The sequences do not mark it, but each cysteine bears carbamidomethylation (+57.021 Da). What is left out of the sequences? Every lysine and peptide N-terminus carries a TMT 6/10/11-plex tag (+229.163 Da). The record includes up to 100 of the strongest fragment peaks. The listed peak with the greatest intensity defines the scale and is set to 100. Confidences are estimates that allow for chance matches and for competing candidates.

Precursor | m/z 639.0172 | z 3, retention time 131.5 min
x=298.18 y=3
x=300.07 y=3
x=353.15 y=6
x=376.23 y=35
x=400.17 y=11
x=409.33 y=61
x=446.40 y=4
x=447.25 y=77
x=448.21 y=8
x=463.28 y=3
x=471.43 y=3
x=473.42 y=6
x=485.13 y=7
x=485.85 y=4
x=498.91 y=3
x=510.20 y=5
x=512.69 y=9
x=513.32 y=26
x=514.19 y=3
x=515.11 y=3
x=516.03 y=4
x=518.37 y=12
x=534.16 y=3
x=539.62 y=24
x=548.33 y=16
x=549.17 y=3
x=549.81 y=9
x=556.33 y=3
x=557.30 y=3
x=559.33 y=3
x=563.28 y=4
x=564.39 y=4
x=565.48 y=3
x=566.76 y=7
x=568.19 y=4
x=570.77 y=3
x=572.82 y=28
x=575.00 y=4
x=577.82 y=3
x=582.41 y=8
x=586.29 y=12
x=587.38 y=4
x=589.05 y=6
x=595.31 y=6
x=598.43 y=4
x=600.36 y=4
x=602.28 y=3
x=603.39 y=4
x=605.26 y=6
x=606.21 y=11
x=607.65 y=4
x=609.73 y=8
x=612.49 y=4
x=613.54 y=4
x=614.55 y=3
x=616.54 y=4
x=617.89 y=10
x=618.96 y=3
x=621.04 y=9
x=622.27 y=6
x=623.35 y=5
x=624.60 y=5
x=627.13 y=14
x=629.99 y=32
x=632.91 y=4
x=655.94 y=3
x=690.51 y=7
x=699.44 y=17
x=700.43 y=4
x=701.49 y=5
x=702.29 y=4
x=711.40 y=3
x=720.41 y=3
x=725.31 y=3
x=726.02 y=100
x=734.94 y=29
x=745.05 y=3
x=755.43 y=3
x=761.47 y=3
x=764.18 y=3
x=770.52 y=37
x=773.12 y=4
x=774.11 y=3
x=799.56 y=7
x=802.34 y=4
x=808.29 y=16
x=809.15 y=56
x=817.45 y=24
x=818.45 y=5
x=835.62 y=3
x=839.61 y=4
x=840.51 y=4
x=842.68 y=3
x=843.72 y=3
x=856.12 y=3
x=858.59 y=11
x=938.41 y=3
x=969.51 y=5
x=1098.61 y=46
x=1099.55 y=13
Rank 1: LAVPTEEEPDSAAK
Confidence in the match: confident
PTMs: only the fixed ones
Theoretical neutral mass: 1914.0352 Da
Precursor mass error: -2.8 ppm
Matched intensity: 50%
Bond coverage: 10 of 13
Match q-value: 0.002
Protein match: Hydroxyproline dehydrogenase (Prodh2, Q2V057)
Location: 109-122
Species: Rattus norvegicus
Precursor neutral mass: 1914.030 Da
Termini: one end was not made by the enzyme
Residues whose order the peaks leave open: L1-V3, P4-T5
Peak labels: 726.02: b12-H2O^2, 447.25: y2, 409.33: y6^2, 1098.61: b8, 770.52: b13^2, 376.23: y1, 734.94: b12^2, 513.32: b3, 817.45: y6, 699.44: b11^2, 1099.55: b8 13C, 518.37: y3, 549.81: b8^2, 448.21: y2 13C, 605.26: y4, 969.51: b7, 818.45: y6 13C, 840.51: b6, 514.19: b3 13C, 711.40: b5, 720.41: y5

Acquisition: Sample from Rattus norvegicus. Sample details: strain: Han Wistar (RjHan:WI); time: 12 weeks on diet; diet: CDAA and CSAA animals mixed in one TMT plex. Protein digestion was performed with trypsin. For these measurements the instrument was Orbitrap Fusion Lumos and fragmentation was done by CID. Fragments were measured at unit resolution, so match them within 0.5 m/z.